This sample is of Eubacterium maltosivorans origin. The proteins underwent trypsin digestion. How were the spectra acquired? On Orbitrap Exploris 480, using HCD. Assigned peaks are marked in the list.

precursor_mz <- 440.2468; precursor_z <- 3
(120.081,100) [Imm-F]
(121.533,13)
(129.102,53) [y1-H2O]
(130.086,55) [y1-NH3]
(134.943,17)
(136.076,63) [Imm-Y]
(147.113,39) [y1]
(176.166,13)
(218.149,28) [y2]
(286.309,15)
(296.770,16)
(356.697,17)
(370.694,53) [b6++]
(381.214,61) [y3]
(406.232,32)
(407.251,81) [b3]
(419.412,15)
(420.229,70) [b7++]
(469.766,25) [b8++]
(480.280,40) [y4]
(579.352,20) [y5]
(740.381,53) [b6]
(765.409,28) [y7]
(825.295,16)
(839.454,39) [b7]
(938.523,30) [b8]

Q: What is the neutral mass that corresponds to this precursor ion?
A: From (m/z − 1.00728) × 3 we get 1317.719 Da.

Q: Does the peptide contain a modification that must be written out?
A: No.

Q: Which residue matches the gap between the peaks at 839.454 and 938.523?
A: Here the gap is 99.069, a match for valine (V) with its residue mass of 99.068.

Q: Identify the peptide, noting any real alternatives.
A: LRHFGEVVYAK 0.99